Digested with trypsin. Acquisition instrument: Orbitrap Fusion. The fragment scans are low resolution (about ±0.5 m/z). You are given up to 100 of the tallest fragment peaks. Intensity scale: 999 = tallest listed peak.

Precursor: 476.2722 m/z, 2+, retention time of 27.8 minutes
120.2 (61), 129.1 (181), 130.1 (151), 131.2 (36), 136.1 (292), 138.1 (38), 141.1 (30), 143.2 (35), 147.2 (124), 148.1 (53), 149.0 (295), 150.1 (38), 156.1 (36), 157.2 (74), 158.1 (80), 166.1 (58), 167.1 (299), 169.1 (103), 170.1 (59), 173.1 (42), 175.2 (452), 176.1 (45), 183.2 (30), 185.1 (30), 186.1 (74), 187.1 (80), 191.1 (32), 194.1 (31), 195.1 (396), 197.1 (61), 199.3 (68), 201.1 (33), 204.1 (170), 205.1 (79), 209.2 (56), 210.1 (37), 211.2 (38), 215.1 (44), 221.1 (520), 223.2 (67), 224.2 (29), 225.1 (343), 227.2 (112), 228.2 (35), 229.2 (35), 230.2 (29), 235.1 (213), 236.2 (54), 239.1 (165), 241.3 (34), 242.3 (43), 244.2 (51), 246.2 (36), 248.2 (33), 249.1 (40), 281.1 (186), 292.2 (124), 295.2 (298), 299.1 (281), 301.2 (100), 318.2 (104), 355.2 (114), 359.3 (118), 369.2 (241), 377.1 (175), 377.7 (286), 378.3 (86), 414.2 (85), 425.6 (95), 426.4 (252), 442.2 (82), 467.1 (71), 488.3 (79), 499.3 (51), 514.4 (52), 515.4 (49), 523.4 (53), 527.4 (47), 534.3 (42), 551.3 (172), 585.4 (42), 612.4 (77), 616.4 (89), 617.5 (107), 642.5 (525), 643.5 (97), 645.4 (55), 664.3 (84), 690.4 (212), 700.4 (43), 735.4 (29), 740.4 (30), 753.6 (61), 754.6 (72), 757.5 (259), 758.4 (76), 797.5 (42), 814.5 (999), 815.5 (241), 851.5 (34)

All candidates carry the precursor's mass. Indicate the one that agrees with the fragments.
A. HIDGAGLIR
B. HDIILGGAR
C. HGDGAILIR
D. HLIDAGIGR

HGDGAILIR, labeled C.

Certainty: very high
Peak annotations: 175.2 = y1; 514.4 = y4; 585.4 = y5; 642.5 = y6; 757.5 = y7; 814.5 = y8; 195.1 = b2; 551.3 = b6; 664.3 = b7; 157.2 = y1-H2O; 158.1 = y1-NH3; 740.4 = y7-NH3; 797.5 = y8-NH3; 292.2 = b3-H2O; 167.1 = a2; 643.5 = y6 iso1; 758.4 = y7 iso1; 815.5 = y8 iso1